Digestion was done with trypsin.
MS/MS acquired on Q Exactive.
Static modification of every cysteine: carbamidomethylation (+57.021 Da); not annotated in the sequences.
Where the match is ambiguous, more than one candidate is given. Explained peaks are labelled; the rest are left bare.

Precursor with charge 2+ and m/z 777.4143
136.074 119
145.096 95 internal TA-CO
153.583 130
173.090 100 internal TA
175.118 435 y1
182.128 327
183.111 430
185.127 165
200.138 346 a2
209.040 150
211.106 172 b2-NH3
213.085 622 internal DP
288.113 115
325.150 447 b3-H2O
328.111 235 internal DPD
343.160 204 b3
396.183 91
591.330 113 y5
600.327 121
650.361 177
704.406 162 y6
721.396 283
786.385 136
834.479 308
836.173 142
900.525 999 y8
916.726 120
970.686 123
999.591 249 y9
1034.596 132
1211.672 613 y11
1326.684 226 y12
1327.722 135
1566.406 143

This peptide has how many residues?
The peptide is 14 residues long.

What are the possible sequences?
QVDPDVPVIMLTAR
Confidence in the match: very high, 99%

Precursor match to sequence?
theoretical_mz=777.4214; error=-9.2 ppm.

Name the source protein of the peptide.
Sigma-54 dependent transcriptional regulator (atoC, A0A0K2GEN3), residues 70 to 83.

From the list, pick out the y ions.
y1, y5, y6, y8, y9, y11 and y12.

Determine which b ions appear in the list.
b3.